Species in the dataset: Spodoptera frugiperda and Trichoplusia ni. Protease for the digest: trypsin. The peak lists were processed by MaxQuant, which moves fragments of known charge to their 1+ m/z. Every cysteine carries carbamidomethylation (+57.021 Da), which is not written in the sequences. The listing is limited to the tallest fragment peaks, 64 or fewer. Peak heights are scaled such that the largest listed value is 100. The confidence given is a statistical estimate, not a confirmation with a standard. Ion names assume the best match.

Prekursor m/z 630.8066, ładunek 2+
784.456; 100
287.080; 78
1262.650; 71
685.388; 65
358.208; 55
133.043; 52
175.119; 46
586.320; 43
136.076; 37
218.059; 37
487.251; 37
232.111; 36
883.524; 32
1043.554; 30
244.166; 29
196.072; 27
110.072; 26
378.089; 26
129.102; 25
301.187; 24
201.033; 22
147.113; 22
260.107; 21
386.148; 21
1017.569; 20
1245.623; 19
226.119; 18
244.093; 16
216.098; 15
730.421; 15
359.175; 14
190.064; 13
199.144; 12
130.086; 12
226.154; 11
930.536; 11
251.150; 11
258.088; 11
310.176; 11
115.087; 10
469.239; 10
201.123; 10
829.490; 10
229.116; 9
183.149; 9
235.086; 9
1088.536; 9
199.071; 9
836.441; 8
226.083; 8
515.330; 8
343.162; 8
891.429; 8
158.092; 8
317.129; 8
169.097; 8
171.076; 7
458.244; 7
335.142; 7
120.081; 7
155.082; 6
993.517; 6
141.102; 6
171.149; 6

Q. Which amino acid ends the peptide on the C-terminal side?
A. K, that is, lysine.

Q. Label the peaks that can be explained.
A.
y1 +K 147.113
y2 +P 244.166
y3 +G 301.187
y4 +G 358.208
y5 +E 487.251
y6 +V 586.320
y7 +V 685.388
y8 +V 784.456
y9 +V 883.524
y10 +C 1043.554
b2 +GC 218.059
b3 +C 378.089
y1-H2O 129.102
y1-NH3 130.086
y2-H2O 226.154
y5-H2O 469.239
a2 190.064
int. EGG-H2O 226.083
int. EGG 244.093
int. VEGG 343.162
int. CVV 359.175
int. CVVV 458.244
immonium C(cam) 133.043

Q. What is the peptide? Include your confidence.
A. GCCVVVVEGGPK
Confidence: confident

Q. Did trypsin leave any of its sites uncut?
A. No, none.